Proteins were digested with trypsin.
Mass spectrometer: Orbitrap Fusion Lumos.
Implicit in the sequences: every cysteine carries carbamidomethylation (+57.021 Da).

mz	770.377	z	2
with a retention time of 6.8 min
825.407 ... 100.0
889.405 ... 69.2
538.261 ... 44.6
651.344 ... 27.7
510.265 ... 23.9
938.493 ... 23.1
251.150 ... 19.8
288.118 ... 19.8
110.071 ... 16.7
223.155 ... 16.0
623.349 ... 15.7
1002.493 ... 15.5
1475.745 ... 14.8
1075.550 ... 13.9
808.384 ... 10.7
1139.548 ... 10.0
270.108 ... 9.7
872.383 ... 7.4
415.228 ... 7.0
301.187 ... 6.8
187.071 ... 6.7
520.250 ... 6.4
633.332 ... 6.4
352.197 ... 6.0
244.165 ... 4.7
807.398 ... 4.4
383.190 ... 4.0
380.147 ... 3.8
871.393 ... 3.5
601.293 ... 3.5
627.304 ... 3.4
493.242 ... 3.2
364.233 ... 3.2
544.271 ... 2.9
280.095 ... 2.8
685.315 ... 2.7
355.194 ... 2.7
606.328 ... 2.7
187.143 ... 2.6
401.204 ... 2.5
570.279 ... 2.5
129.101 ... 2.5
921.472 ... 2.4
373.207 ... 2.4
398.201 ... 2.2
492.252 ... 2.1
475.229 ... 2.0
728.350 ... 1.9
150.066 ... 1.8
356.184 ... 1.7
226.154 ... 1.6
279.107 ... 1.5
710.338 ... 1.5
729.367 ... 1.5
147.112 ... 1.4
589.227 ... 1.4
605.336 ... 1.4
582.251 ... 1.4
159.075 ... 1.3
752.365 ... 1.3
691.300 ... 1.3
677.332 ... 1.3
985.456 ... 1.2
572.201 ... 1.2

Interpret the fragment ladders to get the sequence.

Neutral mass 1538.739 Da (precursor m/z 770.377, 2+).

With water plus a proton (19.018) as the starting point, the y ladder from the C-terminus reads:
y1 147.112: +128.094 = K
y2 244.165: +97.053 = P
y3 301.187: +57.022 = G
y4 415.228: +114.041 = N
y5 544.271: +129.043 = E
y6 691.300: +147.029 = M(+15.99)
y8 889.405: +198.105 = a gap (could be P + T, in either order)
y9 1002.493: +113.088 = L/I
y10 1139.548: +137.055 = H
Delta mass, final y ion to intact peptide (MH+): 400.20 = an open gap

b ions, from the N-terminus, starting at a proton (1.007):
b(n) 187.071: +186.064 = a gap (could be W, or A + D, or E + G, in either order)
b(n) 288.118: +101.047 = T
b(n) 401.204: +113.086 = L/I
b(n) 538.261: +137.057 = H
b(n) 651.344: +113.083 = L/I

Reading, N- to C-terminus: [186.064 Da]TLHL[198.105 Da]M(+15.99)ENGPK (unresolved stretches are given as masses). I and L are not distinguished.

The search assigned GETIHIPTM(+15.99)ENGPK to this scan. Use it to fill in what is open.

The gap of 186.064 is GE, calculated 186.064.
The gap of 198.105 is PT, calculated 198.100.
The whole peptide comes to 1538.740 Da, against 1538.739 measured.

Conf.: 99%
Peak assignments: H immonium (110.071), y1-H2O (129.101), y1 (147.112), a2 (159.075), b2 (187.071), internal IH-CO (223.155), y2-H2O (226.154), y2 (244.165), internal IH (251.150), b3-H2O (270.108), b3 (288.118), y3 (301.187), internal TIH (352.197), internal IHI (364.233), a4 (373.207), b4-H2O (383.190), y4-NH3 (398.201), b4 (401.204), y4 (415.228), a5 (510.265), b5-H2O (520.250), b5 (538.261), y5 (544.271), y10++ (570.279), internal PTM(+15.99)EN (589.227), a6 (623.349), y6-CH4SO (627.304), b6-H2O (633.332), b6 (651.344), y6 (691.300), y7-CH4SO (728.350), y8-CH4SO (825.407), y8-H2O (871.393), y8-NH3 (872.383), y8 (889.405), y9-CH4SO (938.493), y9-NH3 (985.456), y9 (1002.493), y10-CH4SO (1075.550), y10 (1139.548)